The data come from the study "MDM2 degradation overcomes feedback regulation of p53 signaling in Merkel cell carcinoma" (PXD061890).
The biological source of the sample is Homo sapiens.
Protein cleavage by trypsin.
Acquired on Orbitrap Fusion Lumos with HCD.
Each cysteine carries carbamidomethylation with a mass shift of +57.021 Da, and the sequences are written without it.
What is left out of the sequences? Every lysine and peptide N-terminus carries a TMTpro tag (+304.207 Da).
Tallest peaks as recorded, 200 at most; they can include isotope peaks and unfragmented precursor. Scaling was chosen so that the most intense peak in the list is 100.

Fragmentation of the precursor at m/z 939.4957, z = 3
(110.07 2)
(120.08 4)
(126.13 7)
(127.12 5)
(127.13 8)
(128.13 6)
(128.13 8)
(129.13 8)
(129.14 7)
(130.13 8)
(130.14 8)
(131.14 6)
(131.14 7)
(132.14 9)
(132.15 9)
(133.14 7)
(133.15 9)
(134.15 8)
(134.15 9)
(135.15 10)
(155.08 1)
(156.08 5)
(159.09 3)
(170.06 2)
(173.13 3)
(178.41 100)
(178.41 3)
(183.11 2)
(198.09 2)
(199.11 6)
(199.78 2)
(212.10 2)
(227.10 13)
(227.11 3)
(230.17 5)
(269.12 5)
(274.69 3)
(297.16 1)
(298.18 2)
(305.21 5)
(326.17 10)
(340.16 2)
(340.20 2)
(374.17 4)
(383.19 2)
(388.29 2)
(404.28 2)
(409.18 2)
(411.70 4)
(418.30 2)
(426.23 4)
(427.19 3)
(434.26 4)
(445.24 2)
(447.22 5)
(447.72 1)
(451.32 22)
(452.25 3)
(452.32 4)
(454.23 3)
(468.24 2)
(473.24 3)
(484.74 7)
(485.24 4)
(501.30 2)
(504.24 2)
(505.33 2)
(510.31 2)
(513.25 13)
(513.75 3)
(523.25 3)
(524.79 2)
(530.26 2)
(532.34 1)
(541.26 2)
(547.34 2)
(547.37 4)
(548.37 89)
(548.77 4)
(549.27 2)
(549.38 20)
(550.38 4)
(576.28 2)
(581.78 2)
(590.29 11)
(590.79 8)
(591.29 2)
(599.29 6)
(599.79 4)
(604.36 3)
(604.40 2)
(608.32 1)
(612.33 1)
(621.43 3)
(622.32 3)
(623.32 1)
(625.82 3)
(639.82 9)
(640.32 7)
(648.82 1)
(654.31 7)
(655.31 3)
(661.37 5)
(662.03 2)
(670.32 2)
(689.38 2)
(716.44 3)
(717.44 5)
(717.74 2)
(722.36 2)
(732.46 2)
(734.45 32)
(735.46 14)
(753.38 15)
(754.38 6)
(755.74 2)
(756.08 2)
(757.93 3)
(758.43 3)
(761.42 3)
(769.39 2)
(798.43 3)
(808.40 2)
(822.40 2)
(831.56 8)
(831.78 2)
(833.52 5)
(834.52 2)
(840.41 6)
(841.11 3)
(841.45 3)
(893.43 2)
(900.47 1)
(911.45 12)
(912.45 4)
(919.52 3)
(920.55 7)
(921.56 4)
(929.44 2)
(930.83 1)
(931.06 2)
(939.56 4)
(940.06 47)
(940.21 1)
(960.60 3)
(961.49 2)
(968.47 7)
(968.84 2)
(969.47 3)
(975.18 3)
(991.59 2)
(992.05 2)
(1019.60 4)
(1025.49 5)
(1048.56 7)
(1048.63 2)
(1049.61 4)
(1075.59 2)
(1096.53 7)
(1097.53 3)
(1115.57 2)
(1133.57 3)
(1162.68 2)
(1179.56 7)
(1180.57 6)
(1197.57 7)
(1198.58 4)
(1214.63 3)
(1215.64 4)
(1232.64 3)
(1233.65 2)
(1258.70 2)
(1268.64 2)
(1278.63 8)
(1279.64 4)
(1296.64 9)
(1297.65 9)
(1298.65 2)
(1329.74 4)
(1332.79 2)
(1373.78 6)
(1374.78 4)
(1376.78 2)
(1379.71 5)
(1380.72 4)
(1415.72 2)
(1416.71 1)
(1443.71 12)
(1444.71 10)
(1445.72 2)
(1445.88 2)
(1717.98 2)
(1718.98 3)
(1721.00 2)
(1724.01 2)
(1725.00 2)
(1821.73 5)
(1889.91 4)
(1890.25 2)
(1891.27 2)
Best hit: M[+15.9949]SDVSAGGATVFPEVGASVWPK, probability 99%
Modifications: oxidation on M1
Formula: C114[13C]14H200N26[15N]4O38S
Calculated mass: 2815.4712 Da
Explained intensity: 55%
Bonds covered: 17 of 21
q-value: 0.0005
Protein's organism: Homo sapiens
Measured neutral mass: 2815.465 Da
Peptide ends: one end was not made by the enzyme
Fragment annotation: 120.08 is F immonium; 126.13 is reporter ion; 127.12 is reporter ion; 127.13 is reporter ion; 128.13 is reporter ion; 128.13 is reporter ion; 129.13 is reporter ion; 129.14 is reporter ion; 130.13 is reporter ion; 130.14 is reporter ion; 131.14 is reporter ion; 131.14 is reporter ion; 132.14 is reporter ion; 132.15 is reporter ion; 133.14 is reporter ion; 133.15 is reporter ion; 134.15 is reporter ion; 134.15 is reporter ion; 135.15 is reporter ion; 159.09 is W immonium; 199.11 is internal PE-CO; 227.10 is internal PE; 274.69 is y2++; 305.21 is whole tag; 326.17 is internal PEV; 374.17 is internal FPE; 383.19 is internal PEVG; 445.24 is internal TVFP; 451.32 is y1+; 452.25 is b1+; 452.32 is y1+ 13C; 454.23 is internal PEVGA; 473.24 is internal VFPE; 541.26 is internal PEVGAS; 548.37 is y2+; 549.38 is y2+ 13C; 550.38 is y2+ 13C2; 654.31 is b3+; 655.31 is b3+ 13C; 689.38 is b4-CH4SO+; 716.44 is y3-H2O+; 734.45 is y3+; 735.46 is y3+ 13C; 753.38 is b4+; 754.38 is b4+ 13C; 822.40 is b5-H2O+; 833.52 is y4+; 834.52 is y4+ 13C; 840.41 is b5+; 893.43 is b6-H2O+; 911.45 is b6+; 912.45 is b6+ 13C; 920.55 is y5+; 921.56 is y5+ 13C; 961.49 is b8-CH4SO+; 968.47 is b7+; 969.47 is b7+ 13C; 991.59 is y6+; 1025.49 is b8+; 1096.53 is b9+; 1097.53 is b9+ 13C; 1133.57 is b10-CH4SO+; 1179.56 is b10-H2O+; 1180.57 is b10-H2O+ 13C; 1197.57 is b10+; 1198.58 is b10+ 13C; 1232.64 is b11-CH4SO+; 1233.65 is b11-CH4SO+ 13C; 1268.64 is a11+; 1278.63 is b11-H2O+; 1279.64 is b11-H2O+ 13C; 1296.64 is b11+; 1297.65 is b11+ 13C; 1298.65 is b11+ 13C2; 1373.78 is y10+; 1374.78 is y10+ 13C; 1379.71 is b12-CH4SO+; 1380.72 is b12-CH4SO+ 13C; 1415.72 is a12+; 1416.71 is a12+ 13C; 1443.71 is b12+; 1444.71 is b12+ 13C; 1445.72 is b12+ 13C2